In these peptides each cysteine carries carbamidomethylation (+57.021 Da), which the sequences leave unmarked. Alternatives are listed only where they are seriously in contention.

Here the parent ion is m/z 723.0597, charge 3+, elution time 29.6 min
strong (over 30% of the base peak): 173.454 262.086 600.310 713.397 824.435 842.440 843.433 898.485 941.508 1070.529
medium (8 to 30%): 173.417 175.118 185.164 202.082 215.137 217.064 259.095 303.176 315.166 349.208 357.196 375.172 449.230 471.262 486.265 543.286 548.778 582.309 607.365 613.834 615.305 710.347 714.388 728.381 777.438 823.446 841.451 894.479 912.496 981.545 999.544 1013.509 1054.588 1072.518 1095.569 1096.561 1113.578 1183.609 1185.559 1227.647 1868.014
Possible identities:
  EEVKELIASNLVEIGGHTTK, probability 0.99
Elemental formula: C94H159N25O33; Monoisotopic mass: 2166.1532 Da; Precursor mass error: +1.9 ppm; Matched intensity: 55%; Bond coverage: 14 of 19; From protein: Polysaccharide deacetylase (HMPREF0397_0556, D5RBH1); Location: 219-238; Organism: Fusobacterium nucleatum; Observed mass: 2166.157 Da; Order taken from the database: V3-K4, G16-H17, T18-K20
Ion assignments:
y3: 349.21
y5: 543.29
y6: 600.31
y7: 713.40
y7^2: 357.20
y8: 842.44
y9: 941.51
y9^2: 471.26
y10: 1054.59
b2: 259.10
b4: 486.27
b5: 615.31
b6: 728.38
b7: 841.45
b8: 912.50
b9: 999.54
b10: 1113.58
b11^2: 613.83
y6-18: 582.31
b7-18: 823.45
b7-17: 824.44
b8-18: 894.48
b9-18: 981.55
b10-18: 1095.57
b10-17: 1096.56
b10-17^2: 548.78
internal SN: 202.08
internal SNL: 315.17

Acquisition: The sample comes from Fusobacterium nucleatum subsp. nucleatum ATCC 23726. Recorded for this sample: strain: ATCC 23726. Digest: trypsin. The peptide ions were fragmented by HCD; the mass spectrometer was Orbitrap Fusion.